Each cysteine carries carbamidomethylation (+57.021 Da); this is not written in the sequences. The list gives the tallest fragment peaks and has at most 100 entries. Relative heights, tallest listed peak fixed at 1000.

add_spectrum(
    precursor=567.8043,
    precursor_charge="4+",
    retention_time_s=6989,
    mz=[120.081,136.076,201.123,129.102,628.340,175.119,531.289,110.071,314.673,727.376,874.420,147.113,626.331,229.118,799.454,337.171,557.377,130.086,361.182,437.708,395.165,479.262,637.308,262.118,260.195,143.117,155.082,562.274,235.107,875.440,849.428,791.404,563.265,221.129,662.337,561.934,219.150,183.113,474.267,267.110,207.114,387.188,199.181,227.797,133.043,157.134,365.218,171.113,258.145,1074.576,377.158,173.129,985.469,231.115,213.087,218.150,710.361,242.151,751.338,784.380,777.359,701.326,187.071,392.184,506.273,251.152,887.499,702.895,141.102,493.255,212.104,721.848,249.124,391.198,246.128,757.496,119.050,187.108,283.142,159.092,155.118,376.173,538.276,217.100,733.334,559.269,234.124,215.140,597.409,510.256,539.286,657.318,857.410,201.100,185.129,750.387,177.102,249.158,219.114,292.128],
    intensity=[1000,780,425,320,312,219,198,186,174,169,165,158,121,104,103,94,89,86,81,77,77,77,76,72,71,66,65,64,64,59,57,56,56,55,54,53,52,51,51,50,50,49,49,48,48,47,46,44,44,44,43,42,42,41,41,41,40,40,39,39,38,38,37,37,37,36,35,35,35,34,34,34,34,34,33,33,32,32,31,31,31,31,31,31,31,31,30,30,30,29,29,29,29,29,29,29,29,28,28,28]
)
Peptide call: EHQLQDLLQNHLPALLEEK
Match probability: 90%
PTMs: none; Molecular formula: C100H162N28O32; Calculated mass: 2267.1910 Da; Mass error: -1.3 ppm; Intensity explained: 15%; Cleavages seen: 6 of 18; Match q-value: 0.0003; Taxon: Mus musculus; Neutral mass: 2267.188 Da; Stretches of unproven order: E1-H2, L4-D6, L8-L12, P13-E18
Fragment ions:
y1-H2O: 129.102
immonium H: 110.071
y1: 147.113
y7: 799.454
y1-NH3: 130.086
b3: 395.165
b2: 267.110
y3-H2O: 387.188
y2-H2O: 258.145
b3-H2O: 377.158
b6: 751.338
y12 2+: 702.895
b6 2+: 376.173
b6-H2O: 733.334

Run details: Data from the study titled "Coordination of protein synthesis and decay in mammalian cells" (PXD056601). Sample source (organism): Mus musculus. The digest was prepared with trypsin. Precursors were fragmented using HCD; instrument: Orbitrap Exploris 480.